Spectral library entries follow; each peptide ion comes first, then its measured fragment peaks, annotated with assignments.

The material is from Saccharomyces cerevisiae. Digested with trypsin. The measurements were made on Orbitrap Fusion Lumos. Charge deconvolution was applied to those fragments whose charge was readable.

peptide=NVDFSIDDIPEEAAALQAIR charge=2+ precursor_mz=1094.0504
186.123: 4% [a2]
186.222: 1%
187.719: 1%
189.270: 1%
210.418: 2%
211.804: 1%
214.119: 6% [b2]
283.140: 2%
312.120: 2% [b3-NH3]
329.146: 9% [b3]
332.124: 2% [internal DFS-H2O]
337.910: 2%
350.136: 3% [internal DFS]
359.239: 2% [y3]
445.210: 2%
448.219: 2%
459.188: 1% [b4-NH3]
467.891: 1%
487.300: 2% [y4]
526.254: 2%
578.246: 3%
600.383: 2% [y5]
671.420: 4% [y6]
676.332: 2% [b6]
682.337: 1%
742.459: 4% [y7]
813.499: 3% [y8]
815.782: 2%
906.389: 4% [b8]
942.541: 4% [y9]
1006.171: 2%
1006.325: 2%
1168.633: 100% [y11]
1281.718: 11% [y12]
1396.742: 9% [y13]
1511.772: 21% [y14]
1624.849: 9% [y15]
1711.890: 10% [y16]
1858.955: 2% [y17]
1973.999: 3% [y18]
Chance of being right: 99%